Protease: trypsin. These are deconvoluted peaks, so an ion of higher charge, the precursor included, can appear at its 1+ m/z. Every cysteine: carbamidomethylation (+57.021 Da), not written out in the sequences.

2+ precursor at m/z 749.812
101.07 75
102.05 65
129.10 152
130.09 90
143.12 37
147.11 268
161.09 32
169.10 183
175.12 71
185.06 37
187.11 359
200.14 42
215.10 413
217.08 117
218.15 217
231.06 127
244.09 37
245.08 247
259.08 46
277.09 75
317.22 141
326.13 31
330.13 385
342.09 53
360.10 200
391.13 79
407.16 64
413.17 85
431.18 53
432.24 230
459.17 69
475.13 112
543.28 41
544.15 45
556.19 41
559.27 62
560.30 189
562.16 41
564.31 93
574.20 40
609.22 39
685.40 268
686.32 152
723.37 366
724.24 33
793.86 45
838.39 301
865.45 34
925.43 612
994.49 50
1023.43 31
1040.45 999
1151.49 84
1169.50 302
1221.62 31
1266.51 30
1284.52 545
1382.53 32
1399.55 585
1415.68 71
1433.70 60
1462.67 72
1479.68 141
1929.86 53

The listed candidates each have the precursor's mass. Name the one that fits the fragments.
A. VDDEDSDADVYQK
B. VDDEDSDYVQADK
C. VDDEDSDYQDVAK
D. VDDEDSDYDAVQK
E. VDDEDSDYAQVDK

VDDEDSDYQDVAK, labeled C. The b and y ions that match come to 12 for A, 13 for B, 16 for C, 13 for D and 13 for E.

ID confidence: firm, 99%
Peaks accounted for: 1040.45 -> y9; 925.43 -> y8; 1399.55 -> y12; 1284.52 -> y11; 215.10 -> b2; 330.13 -> b3; 723.37 -> y6; 187.11 -> a2; 1169.50 -> y10; 838.39 -> y7; 147.11 -> y1; 245.08 -> int. DE; 432.24 -> y4; 218.15 -> y2; 360.10 -> int. DDE; 560.30 -> y5; 129.10 -> y1-H2O; 317.22 -> y3; 231.06 -> int. DD; 217.08 -> int. DE-CO; 475.13 -> int. DDED; 130.09 -> y1-NH3; 1151.49 -> y10-H2O; 101.07 -> immonium Q; 459.17 -> b4; 102.05 -> immonium E; 407.16 -> int. DYQ; 342.09 -> int. DDE-H2O; 431.18 -> a4; 200.14 -> y2-H2O; 543.28 -> y5-NH3; 556.19 -> b5-H2O; 574.20 -> b5; 244.09 -> int. QD; 1023.43 -> y9-NH3; 1266.51 -> y11-H2O